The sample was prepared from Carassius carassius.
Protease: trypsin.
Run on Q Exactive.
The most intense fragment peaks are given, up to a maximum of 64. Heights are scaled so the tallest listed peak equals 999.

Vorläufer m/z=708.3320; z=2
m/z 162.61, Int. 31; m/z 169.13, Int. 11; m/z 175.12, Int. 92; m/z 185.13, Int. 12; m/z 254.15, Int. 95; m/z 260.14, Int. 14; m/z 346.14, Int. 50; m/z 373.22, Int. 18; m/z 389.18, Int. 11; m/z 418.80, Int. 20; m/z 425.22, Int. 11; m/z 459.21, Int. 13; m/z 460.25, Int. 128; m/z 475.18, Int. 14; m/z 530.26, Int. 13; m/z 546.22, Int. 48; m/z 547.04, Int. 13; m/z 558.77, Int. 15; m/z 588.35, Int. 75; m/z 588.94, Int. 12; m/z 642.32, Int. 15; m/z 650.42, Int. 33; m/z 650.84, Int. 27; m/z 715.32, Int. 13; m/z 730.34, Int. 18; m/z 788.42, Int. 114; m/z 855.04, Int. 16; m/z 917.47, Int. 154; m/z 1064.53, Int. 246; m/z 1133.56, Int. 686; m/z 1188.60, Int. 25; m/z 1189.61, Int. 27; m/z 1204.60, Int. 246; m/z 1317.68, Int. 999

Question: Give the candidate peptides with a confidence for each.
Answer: IAS(ph)FEEAKGLDR
Posterior probability: 99%

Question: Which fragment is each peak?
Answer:
| m/z | ion |
|---|---|
| 175.12 | y(1) |
| 185.13 | b(2) |
| 254.15 | b(3)-H3PO4 |
| 460.25 | y(4) |
| 530.26 | b(5)-H3PO4 |
| 588.35 | y(5) |
| 730.34 | b(7)-H3PO4 |
| 788.42 | y(7) |
| 917.47 | y(8) |
| 1064.53 | y(9) |
| 1133.56 | y(10)-H3PO4 |
| 1204.60 | y(11)-H3PO4 |

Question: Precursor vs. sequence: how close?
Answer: Theoretical m/z = 708.3320, thus error = +0.1 ppm.

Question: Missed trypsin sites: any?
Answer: Yes; the enzyme missed 1, after K8.

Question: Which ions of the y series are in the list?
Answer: y1, y4, y5, y7, y8 and y9.